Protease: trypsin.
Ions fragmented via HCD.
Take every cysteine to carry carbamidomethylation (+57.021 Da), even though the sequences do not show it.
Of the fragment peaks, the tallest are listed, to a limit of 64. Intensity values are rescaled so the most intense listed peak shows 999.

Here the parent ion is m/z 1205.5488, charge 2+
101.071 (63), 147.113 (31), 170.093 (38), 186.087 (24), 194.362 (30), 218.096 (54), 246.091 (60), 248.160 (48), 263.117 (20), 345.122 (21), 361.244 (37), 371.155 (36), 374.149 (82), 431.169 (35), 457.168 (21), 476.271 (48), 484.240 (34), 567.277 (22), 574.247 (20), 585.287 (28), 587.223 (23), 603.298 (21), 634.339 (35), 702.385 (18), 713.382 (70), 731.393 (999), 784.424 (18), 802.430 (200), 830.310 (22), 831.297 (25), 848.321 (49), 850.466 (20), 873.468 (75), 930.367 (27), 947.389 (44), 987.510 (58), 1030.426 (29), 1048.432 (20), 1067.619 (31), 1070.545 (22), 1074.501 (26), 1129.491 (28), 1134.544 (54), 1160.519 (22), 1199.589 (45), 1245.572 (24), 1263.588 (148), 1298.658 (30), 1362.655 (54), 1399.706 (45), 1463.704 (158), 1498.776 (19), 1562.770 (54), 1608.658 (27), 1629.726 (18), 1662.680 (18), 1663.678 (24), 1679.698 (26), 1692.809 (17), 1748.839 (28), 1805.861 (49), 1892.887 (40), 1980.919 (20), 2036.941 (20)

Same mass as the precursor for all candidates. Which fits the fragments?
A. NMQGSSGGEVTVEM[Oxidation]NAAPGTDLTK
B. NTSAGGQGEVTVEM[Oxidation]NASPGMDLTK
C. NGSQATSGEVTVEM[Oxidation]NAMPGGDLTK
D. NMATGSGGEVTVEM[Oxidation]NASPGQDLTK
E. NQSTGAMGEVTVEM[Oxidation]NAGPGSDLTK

Answer: A
How many b and y ions does each candidate match? 26 for A, 5 for B, 4 for C, 5 for D and 4 for E.

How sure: very strong
Fragment matches:
| m/z | ion |
|---|---|
| 101.07 | Imm-Q |
| 147.11 | y1 |
| 186.09 | internal QG |
| 218.10 | a2 |
| 246.09 | b2 |
| 248.16 | y2 |
| 361.24 | y3 |
| 371.16 | internal PGTD |
| 374.15 | b3 |
| 431.17 | b4 |
| 476.27 | y4 |
| 484.24 | internal PGTDL |
| 585.29 | internal PGTDLT |
| 587.22 | b6-H2O |
| 634.34 | y6 |
| 713.38 | y7-H2O |
| 731.39 | y7 |
| 784.42 | y8-H2O |
| 802.43 | y8 |
| 830.31 | b9-H2O |
| 831.30 | b9-NH3 |
| 848.32 | b9 |
| 873.47 | y9 |
| 930.37 | b10-NH3 |
| 947.39 | b10 |
| 987.51 | y10 |
| 1030.43 | b11-H2O |
| 1048.43 | b11 |
| 1070.55 | y11-CH4SO |
| 1129.49 | b12-H2O |
| 1134.54 | y11 |
| 1199.59 | y12-CH4SO |
| 1245.57 | y12-H2O |
| 1263.59 | y12 |
| 1298.66 | y13-CH4SO |
| 1362.66 | y13 |
| 1399.71 | y14-CH4SO |
| 1463.70 | y14 |
| 1498.78 | y15-CH4SO |
| 1562.77 | y15 |
| 1608.66 | b16 |
| 1662.68 | b17-NH3 |
| 1663.68 | b17-NH3 isotope |
| 1679.70 | b17 |
| 1748.84 | y17 |
| 1805.86 | y18 |
| 1892.89 | y19 |
| 2036.94 | y21 |